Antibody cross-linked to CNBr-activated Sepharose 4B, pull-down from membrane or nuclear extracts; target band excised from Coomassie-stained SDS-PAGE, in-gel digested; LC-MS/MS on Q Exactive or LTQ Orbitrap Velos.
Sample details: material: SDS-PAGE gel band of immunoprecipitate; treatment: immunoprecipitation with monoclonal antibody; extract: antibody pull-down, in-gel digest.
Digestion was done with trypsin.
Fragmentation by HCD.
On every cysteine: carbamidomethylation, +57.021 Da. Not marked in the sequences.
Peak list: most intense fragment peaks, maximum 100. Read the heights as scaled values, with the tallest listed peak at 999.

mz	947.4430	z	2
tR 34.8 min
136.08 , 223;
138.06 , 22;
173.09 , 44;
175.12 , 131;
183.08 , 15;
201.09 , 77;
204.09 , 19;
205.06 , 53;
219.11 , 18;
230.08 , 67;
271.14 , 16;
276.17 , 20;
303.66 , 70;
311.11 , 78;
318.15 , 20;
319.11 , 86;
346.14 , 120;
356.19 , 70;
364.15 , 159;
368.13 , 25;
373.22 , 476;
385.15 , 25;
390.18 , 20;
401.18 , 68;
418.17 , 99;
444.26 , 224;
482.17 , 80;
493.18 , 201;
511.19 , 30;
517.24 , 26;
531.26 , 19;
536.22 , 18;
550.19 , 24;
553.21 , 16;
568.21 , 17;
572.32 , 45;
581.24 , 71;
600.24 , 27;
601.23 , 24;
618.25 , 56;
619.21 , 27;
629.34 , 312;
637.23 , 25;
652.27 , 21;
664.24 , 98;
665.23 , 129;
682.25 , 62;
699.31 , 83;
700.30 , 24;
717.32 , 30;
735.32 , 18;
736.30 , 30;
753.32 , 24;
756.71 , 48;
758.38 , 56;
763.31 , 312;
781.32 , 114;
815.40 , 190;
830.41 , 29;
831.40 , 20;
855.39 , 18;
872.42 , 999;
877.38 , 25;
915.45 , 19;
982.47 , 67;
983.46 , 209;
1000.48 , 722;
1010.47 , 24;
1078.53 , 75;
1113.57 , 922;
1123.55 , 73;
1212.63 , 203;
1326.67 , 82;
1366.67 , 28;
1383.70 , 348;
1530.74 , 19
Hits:
1) EAYM(ox)GNVLQGGEGQAPTR | 99%
Modifications: oxidation on M4; Precursor error: +1.5 ppm; Matched intensity: 88%; Bond coverage: 16 of 17; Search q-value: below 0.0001; Source protein: Acetyl-CoA acetyltransferase, mitochondrial (ACAT1, P24752); Neutral mass: 1892.871 Da; Residues whose order the peaks leave open: E1-A2
Fragment ions: 175.12 -> y1 | 276.17 -> y2 | 373.22 -> y3 | 444.26 -> y4 | 572.32 -> y5 | 629.34 -> y6 | 758.38 -> y7 | 815.40 -> y8 | 872.42 -> y9 | 1000.48 -> y10 | 1113.57 -> y11 | 1212.63 -> y12 | 1326.67 -> y13 | 1383.70 -> y14 | 1530.74 -> y15 | 201.09 -> b2 | 364.15 -> b3 | 511.19 -> b4 | 568.21 -> b5 | 682.25 -> b6 | 781.32 -> b7 | 356.19 -> y3-NH3 | 855.39 -> y9-NH3 | 982.47 -> y10-H2O | 983.46 -> y10-NH3 | 1366.67 -> y14-NH3 | 183.08 -> b2-H2O | 346.14 -> b3-H2O | 493.18 -> b4-H2O | 550.19 -> b5-H2O | 618.25 -> b6-CH4SO | 664.24 -> b6-H2O | 665.23 -> b6-NH3 | 717.32 -> b7-CH4SO | 763.31 -> b7-H2O | 830.41 -> b8-CH4SO | 877.38 -> b8-NH3 | 173.09 -> a2 | 753.32 -> a7 | 915.45 -> parent-CH4SO++ | 205.06 -> int(M(ox)G) | 271.14 -> int(GNV) | 311.11 -> int(YM(ox)) | 319.11 -> int(M(ox)GN) | 368.13 -> int(YM(ox)G) | 418.17 -> int(M(ox)GNV) | 482.17 -> int(YM(ox)GN) | 136.08 -> imm. Y